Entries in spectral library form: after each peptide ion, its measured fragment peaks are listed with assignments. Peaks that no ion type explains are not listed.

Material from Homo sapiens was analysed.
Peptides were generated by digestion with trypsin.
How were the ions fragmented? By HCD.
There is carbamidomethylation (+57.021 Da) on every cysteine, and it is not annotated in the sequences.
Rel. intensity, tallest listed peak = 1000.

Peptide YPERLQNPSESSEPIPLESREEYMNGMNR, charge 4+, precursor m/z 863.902
1517.689; 111 <b13>
1301.611; 22 <b11>
1276.583; 40 <y22^2+>
1228.059; 56 <y21^2+>
1214.586; 65 <b10>
1184.537; 104 <y20^2+>
1176.031; 36 <y20-NH3^2+>
1120.011; 231 <y19^2+>
1111.506; 31 <y19-NH3^2+>
1111.003; 20 <y19-H2O^2+>
1085.542; 32 <b9>
1076.496; 149 <y18^2+>
1032.981; 103 <y17^2+>
1023.971; 38 <y17-H2O^2+>
968.457; 1000 <y16^2+>
960.445; 44 <y16-NH3^2+ M+1>
959.951; 28 <y16-NH3^2+>
920.430; 49 <y15^2+ M+1>
919.931; 38 <y15^2+>
901.453; 283 <b7>
884.426; 36 <b7-NH3>
873.456; 23 <a7>
854.880; 41 <y14-NH3^2+>
851.392; 25 <y22^3+>
814.860; 26 <y13^2+>
787.410; 93 <b6>
758.321; 30 <y12^2+>
750.841; 61 <b13-NH3^2+>
750.341; 53 <b13-H2O^2+>
738.389; 47 <PERLQN internal>
693.799; 61 <y11^2+>
685.821; 42 <b12-H2O^2+>
659.352; 23 <b5>
651.310; 40 <b11^2+>
642.305; 42 <b11-H2O^2+>
624.351; 24 <PERLQ internal>
607.795; 58 <b10^2+>
598.789; 50 <b10-H2O^2+>
591.272; 22 <y5>
575.929; 77 <y14^3+>
546.268; 21 <b4>
543.272; 39 <b9^2+>
534.267; 37 <b9-H2O^2+>
499.757; 30 <b8^2+>
451.230; 47 <b7^2+>
401.167; 40 <PSES internal>
314.134; 26 <PSE internal>
Confidence: secure

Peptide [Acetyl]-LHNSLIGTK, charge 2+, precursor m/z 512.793
869.483; 249 <y8>
777.435; 56 <b7>
732.425; 927 <y7>
618.384; 190 <y6>
607.328; 64 <b5>
589.308; 134 <b5-H2O>
503.788; 686 <parent-H2O^2+>
494.235; 117 <b4>
476.222; 102 <b4-H2O>
435.246; 1000 <y8^2+>
426.246; 68 <y8-H2O^2+>
418.267; 147 <y4>
407.206; 53 <b3>
389.198; 77 <b3-H2O>
315.166; 123 <NSL internal>
305.182; 361 <y3>
293.161; 208 <b2>
287.173; 40 <y3-H2O>
275.150; 197 <b2-H2O>
265.165; 105 <a2>
252.111; 80 <HN internal>
147.113; 356 <y1>
130.087; 171 <y1-NH3>
129.102; 302 <y1-H2O>
128.107; 424 <a1>
110.071; 348 <immonium H>
Confidence: secure

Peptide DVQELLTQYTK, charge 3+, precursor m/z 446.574
753.418; 159 <y6>
735.405; 79 <y6-H2O>
640.333; 590 <y5>
623.313; 51 <y5-NH3>
585.291; 106 <b5>
553.298; 77 <y9-H2O^2+>
539.287; 146 <y4>
522.260; 182 <y4-NH3>
521.277; 79 <y4-H2O>
472.206; 427 <b4>
444.210; 57 <a4>
424.749; 54 <y7-H2O^2+>
411.227; 335 <y3>
393.179; 72 <TQY internal>
371.196; 104 <QEL internal>
343.163; 189 <b3>
248.162; 213 <y2>
230.151; 65 <y2-H2O>
215.104; 223 <b2>
187.109; 1000 <a2>
147.114; 186 <y1>
136.077; 103 <immonium Y>
130.087; 103 <y1-NH3>
129.103; 168 <y1-H2O>
102.056; 32 <immonium E>
101.072; 176 <immonium Q>
Confidence: secure

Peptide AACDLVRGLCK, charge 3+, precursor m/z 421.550
960.530; 184 <y8>
943.509; 39 <y8-NH3>
845.503; 189 <y7>
732.418; 213 <y6>
633.349; 141 <y5>
616.324; 48 <y5-NH3>
596.302; 307 <y10^2+>
560.784; 1000 <y9^2+>
552.274; 130 <y9-NH3^2+>
551.781; 55 <y9-H2O^2+>
487.246; 52 <RGLC internal>
480.768; 413 <y8^2+>
477.248; 82 <y4>
423.255; 290 <y7^2+>
389.148; 85 <CDL internal>
374.192; 40 <y9^3+>
366.713; 70 <y6^2+>
347.101; 68 <ACD internal>
317.179; 52 <y5^2+>
307.143; 231 <y2>
289.133; 58 <y2-H2O>
276.065; 201 <CD internal>
232.075; 60 <AC internal>
229.118; 45 <DL internal>
204.080; 53 <AC-CO internal>
201.124; 60 <DL-CO internal>
147.113; 298 <y1>
143.082; 383 <b2>
133.043; 464 <immonium C(cam)>
130.086; 223 <y1-NH3>
129.102; 520 <y1-H2O>
115.087; 927 <a2>
88.040; 41 <immonium D>
Confidence: secure

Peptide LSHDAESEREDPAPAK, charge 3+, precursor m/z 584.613
1269.525; 75 <b11>
819.872; 156 <y15^2+>
776.350; 509 <y14^2+>
767.843; 102 <b14^2+>
719.316; 244 <b13^2+>
707.825; 478 <y13^2+>
683.797; 107 <b12^2+>
650.311; 174 <y12^2+>
635.272; 560 <b11^2+>
626.265; 70 <b11-H2O^2+>
550.272; 76 <y10^2+>
546.915; 411 <y15^3+>
524.245; 58 <b5>
517.906; 875 <y14^3+>
483.293; 1000 <y5>
453.208; 86 <b4>
340.126; 56 <SHD internal>
338.183; 121 <b3>
320.171; 114 <b3-H2O>
315.202; 888 <y3>
297.192; 80 <y3-H2O>
253.093; 172 <HD internal>
225.098; 140 <SH internal>
218.150; 101 <y2>
201.124; 119 <b2>
173.128; 527 <a2>
169.097; 73 <PA internal>
147.113; 351 <y1>
130.086; 190 <y1-NH3>
129.102; 476 <y1-H2O>
Confidence: secure